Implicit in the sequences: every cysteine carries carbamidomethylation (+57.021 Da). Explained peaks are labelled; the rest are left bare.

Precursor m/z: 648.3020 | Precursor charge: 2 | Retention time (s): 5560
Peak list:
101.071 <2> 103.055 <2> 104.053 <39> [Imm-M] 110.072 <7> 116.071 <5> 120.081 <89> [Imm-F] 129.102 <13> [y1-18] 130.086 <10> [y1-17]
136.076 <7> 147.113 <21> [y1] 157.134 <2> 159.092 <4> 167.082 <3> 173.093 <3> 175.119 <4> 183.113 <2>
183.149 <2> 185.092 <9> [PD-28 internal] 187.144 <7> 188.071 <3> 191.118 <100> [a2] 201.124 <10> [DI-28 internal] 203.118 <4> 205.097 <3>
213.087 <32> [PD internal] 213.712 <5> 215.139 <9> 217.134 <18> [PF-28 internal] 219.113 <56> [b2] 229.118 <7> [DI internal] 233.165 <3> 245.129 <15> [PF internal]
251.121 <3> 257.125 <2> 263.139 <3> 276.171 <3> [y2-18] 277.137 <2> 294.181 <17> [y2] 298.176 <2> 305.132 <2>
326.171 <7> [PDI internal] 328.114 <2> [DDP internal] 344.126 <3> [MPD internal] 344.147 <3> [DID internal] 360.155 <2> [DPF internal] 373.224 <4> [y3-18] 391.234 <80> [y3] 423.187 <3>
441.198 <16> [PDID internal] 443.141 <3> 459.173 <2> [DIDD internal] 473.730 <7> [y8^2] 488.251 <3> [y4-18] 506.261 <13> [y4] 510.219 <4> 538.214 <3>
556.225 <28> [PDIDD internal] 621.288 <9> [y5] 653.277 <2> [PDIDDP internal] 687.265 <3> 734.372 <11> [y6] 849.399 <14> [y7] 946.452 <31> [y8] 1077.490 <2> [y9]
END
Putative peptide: AFMPDIDDPFK
Probability correct: 0.99
Other possibilities: nothing close
Precursor error: -0.7 ppm | Bond coverage: 9 of 10 | Order not fixed by the main ion series: A1-F2

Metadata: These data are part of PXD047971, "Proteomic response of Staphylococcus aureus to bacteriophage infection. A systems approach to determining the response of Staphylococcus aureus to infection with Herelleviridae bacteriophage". Species sampled: Staphylococcus aureus. Cells were lysed with lysostaphin and deoxycholate, reduced with TCEP, alkylated with chloroacetamide, precipitated with chloroform-methanol, digested with trypsin and desalted on C18. Analysis was by nanoLC reversed-phase C18 on a Q Exactive HF-X with nano-ESI. Conditions of this sample: strain: SA191REV (sequence type 239); material: cells; medium: LB. Proteolytic enzyme: trypsin.